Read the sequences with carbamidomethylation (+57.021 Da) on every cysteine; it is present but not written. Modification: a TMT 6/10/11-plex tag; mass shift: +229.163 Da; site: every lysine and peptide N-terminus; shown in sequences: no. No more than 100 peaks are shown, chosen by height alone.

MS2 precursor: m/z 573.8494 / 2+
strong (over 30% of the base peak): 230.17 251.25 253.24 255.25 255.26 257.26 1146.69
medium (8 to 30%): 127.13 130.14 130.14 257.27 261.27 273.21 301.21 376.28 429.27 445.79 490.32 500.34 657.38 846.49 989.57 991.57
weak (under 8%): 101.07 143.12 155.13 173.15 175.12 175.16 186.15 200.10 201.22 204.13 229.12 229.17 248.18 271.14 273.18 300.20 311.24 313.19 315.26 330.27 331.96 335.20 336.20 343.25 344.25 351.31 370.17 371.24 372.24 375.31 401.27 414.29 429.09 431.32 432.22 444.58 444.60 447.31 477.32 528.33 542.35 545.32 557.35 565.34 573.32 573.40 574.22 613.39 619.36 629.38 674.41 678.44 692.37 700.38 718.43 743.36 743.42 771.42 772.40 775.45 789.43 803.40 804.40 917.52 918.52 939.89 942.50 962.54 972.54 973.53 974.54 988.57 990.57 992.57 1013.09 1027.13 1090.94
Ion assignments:
mz,ion
376.28,y1 +K
490.32,y2 +N
619.36,y3 +E
718.43,y4 +V
775.45,y5 +G
846.49,y6 +A
301.21,b1 +A
372.24,b2 +A
429.27,b3 +G
528.33,b4 +V
657.38,b5 +E
771.42,b6 +N
273.21,a1
344.25,a2
401.27,a3
500.34,a4
629.38,a5
743.42,a6
565.34,precursor-NH3 2+
1146.69,precursor
230.17,whole tag
127.13,reporter ion
130.14,reporter ion
130.14,reporter ion
Best hit: AAGVENK
Assignment confidence: confident
Runners-up: none
Molecular formula: C44[13C]8H89N11[15N]2O15
Monoisotopic mass: 1145.6810 Da
Precursor error: +2.8 ppm

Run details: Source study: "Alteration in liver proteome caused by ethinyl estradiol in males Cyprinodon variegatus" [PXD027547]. The sample is from Cyprinodon variegatus. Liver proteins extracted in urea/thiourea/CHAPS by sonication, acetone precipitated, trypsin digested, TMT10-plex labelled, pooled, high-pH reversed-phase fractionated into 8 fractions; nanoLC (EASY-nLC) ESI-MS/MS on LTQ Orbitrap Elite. Recorded for this sample: run type: fraction series; material: liver; sex: male; TMT mix: 5 ethinyl estradiol 100 ng/L pools and 5 solvent control (DMSO) pools; time: 7 days exposure. For digestion, trypsin was used. The experiment used LTQ Orbitrap Elite as its mass spectrometer.